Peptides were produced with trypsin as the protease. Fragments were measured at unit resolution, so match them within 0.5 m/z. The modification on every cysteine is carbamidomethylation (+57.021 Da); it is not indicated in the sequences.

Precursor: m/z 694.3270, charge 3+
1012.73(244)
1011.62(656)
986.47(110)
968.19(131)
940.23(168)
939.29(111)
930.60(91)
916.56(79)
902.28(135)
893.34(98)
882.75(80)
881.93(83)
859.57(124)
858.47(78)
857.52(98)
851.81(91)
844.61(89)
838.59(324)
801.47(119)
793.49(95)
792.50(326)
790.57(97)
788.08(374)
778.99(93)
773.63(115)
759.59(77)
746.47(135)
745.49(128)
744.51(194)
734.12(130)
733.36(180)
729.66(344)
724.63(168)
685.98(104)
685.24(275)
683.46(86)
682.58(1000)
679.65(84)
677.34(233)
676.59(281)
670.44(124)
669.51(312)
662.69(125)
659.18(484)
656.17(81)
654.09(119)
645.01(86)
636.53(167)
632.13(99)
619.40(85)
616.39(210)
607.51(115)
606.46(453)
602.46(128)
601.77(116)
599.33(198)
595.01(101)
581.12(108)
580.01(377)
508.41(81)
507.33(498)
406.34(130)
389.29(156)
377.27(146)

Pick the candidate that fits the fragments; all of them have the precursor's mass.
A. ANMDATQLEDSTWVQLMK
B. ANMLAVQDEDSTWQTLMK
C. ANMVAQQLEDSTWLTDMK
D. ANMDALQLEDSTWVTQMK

Answer: D
Matches among the b and y ions: 1 for A, 4 for B, 5 for C and 12 for D.

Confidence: 99%
Ions assigned: y4 (507.33), y5 (606.46), b14(2+) (788.08), b13-H2O(2+) (729.66), y6 (792.50), b15(2+) (838.59), y11(2+) (669.51), b6 (616.39), b6-NH3 (599.33), b7 (744.51), y12(2+) (733.36), y3-NH3 (389.29), b17(2+) (968.19), y3 (406.34), y5 13C (607.51), b9 (986.47), b11(2+) (595.01), b8 (857.52), y6 13C (793.49), y4 13C (508.41)